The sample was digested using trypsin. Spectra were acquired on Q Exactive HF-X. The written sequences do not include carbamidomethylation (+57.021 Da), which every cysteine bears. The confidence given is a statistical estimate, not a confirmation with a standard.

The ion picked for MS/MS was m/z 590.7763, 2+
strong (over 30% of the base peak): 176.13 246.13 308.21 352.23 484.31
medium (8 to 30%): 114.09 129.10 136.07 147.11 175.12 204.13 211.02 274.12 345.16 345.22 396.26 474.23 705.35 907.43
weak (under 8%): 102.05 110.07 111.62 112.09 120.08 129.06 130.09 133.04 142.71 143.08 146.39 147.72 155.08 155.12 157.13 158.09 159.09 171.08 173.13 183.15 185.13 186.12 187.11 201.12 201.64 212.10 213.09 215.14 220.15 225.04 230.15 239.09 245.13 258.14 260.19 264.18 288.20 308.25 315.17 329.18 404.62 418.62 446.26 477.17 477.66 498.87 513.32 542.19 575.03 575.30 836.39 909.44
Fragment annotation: y1 at 175.12, y2 at 288.20, y3 at 345.22, y7 at 705.35, y8 at 836.39, y9 at 907.43, b2 at 274.12, b3 at 345.16, y1-NH3 at 158.09, a1 at 133.04, a2 at 246.13, immonium R-NH3 at 112.09
Call: CIAMGTSDGLR
How sure: confident
Not ruled out: none
Error: +0.4 ppm
Matched intensity: 19%
Residues whose order the peaks leave open: C1-I2, G5-D8